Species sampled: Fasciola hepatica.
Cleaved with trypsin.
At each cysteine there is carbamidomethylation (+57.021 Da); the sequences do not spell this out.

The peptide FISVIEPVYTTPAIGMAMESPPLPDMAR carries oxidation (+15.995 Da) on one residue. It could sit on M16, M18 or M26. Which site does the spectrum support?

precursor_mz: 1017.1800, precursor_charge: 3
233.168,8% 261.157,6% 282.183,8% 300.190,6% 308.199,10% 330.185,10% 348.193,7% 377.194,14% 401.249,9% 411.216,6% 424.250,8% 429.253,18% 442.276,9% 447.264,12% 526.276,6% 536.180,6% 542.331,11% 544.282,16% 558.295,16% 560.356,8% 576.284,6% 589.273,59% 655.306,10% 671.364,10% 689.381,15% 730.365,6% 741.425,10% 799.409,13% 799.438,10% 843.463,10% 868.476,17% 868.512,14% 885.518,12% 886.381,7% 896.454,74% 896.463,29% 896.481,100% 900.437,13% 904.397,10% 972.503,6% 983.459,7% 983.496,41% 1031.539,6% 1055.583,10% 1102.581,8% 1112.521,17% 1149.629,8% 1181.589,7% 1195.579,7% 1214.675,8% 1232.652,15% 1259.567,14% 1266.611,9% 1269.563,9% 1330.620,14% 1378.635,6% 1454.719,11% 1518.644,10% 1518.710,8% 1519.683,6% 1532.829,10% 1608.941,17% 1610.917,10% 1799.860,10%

The answer is M18, corresponding to FISVIEPVYTTPAIGMAM[Oxidation]ESPPLPDMAR. Ion evidence (y11 at 1259.567 and y12 at 1330.620) fits M18, not M16. The evidence from y5 at 589.273, y8 at 896.463 and y9 at 983.496 fits M18 and not M26.

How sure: good, 90%
Interpreted peaks: 233.168 (a2) | 261.157 (b2) | 300.190 (int ISV) | 330.185 (b3-H2O) | 348.193 (b3) | 377.194 (y3) | 429.253 (b4-H2O) | 447.264 (b4) | 542.331 (b5-H2O) | 589.273 (y5) | 671.364 (b6-H2O) | 689.381 (b6) | 799.409 (y7) | 885.518 (b8) | 896.463 (y8) | 900.437 (y17^2) | 983.496 (y9) | 1112.521 (y10) | 1149.629 (b10) | 1195.579 (y11-CH4SO) | 1232.652 (b11-H2O) | 1259.567 (y11) | 1266.611 (y12-CH4SO) | 1330.620 (y12) | 1799.860 (y17)